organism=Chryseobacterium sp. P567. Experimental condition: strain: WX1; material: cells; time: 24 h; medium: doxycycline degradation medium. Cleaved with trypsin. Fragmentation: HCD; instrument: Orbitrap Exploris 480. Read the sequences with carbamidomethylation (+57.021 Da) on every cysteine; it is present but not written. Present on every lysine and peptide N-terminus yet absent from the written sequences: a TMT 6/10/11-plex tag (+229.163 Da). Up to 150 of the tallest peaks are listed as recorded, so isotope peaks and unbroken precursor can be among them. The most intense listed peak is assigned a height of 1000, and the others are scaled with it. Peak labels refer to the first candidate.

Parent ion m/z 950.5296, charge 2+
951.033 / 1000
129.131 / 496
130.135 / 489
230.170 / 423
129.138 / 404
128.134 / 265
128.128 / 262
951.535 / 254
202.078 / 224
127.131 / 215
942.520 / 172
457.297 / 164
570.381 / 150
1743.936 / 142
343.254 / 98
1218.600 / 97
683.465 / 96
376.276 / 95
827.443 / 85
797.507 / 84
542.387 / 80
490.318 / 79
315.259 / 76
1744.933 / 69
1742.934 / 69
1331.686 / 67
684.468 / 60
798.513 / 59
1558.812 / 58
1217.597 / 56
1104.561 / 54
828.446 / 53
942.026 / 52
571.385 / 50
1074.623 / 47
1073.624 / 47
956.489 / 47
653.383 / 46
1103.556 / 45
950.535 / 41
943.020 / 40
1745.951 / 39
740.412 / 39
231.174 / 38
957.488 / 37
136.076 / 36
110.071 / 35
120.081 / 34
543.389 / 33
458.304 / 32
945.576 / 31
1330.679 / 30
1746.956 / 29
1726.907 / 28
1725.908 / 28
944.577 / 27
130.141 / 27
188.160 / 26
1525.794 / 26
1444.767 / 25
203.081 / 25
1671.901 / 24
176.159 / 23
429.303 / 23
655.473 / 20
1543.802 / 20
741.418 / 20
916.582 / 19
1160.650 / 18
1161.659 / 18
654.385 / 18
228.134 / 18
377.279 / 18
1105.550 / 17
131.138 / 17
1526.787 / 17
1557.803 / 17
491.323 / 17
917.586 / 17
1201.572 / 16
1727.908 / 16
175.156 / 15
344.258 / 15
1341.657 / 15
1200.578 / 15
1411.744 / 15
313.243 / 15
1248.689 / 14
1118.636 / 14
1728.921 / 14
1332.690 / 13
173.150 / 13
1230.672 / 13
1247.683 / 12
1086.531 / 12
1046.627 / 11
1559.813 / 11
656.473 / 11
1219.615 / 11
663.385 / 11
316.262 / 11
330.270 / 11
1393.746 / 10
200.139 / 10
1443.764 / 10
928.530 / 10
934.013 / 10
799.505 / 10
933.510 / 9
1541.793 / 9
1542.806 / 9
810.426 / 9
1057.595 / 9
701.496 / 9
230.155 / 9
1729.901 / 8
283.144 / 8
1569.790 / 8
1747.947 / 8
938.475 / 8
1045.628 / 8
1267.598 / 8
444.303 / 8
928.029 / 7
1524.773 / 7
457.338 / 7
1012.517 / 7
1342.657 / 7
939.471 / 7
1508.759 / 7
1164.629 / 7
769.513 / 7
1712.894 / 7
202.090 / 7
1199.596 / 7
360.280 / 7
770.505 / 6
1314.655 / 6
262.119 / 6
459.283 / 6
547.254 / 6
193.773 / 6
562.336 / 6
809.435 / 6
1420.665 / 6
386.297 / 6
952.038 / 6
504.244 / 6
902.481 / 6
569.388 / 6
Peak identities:
y1	376.28
y2	490.32
y3	653.38
y4	740.41
y5	827.44
y6	956.49
y7	1103.56
y8	1217.60
y9	1330.68
y10	1443.76
y11	1557.80
b1	343.25
b2	457.30
b3	570.38
b4	683.47
b5	797.51
b6	944.58
b7	1073.62
b8	1160.65
b9	1247.68
y5-H2O	809.44
y5-NH3	810.43
y6-H2O	938.48
y7-NH3	1086.53
y8-H2O	1199.60
y8-NH3	1200.58
a1	315.26
a2	429.30
a3	542.39
a4	655.47
a5	769.51
a6	916.58
a7	1045.63
prec-NH3++	942.03
prec++	950.54
internal NL-CO	200.14
internal NL	228.13
internal NF	262.12
internal LNFE	504.24
F immonium	120.08
Y immonium	136.08
intact tag	230.17
reporter ion	127.13
reporter ion	128.13
reporter ion	128.13
reporter ion	129.13
reporter ion	129.14
reporter ion	130.14
reporter ion	130.14
reporter ion	131.14
intact tag 13C	231.17
a1 13C	316.26
b1 13C	344.26
y1 13C	377.28
b2 13C	458.30
y2 13C	491.32
a3 13C	543.39
b3 13C	571.39
y3 13C	654.39
a4 13C	656.47
b4 13C	684.47
y4 13C	741.42
b5 13C	798.51
y5 13C	828.45
a6 13C	917.59
y6-H2O 13C	939.47
b6 13C	945.58
y6 13C	957.49
b7 13C	1074.62
y7 13C	1104.56
b8 13C	1161.66
y8-NH3 13C	1201.57
b9 13C	1248.69
Best candidate: LNLLNFESSYNK
Estimated confidence: very strong
Also possible: n/a
Modified residues: only the fixed ones | Calculated monoisotopic mass: 1899.0508 Da | Share of listed intensity explained: 62% | Backbone bonds with an ion: 11 of 11 | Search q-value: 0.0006 | Stretches of unproven order: none
Apparently also in the isolation window: TIANGTDDSYFNYFSFDTGEK (3+), giving b2 444.30, y3 562.34, y4 663.39, b7 902.48, y7 1012.52, b10 1267.60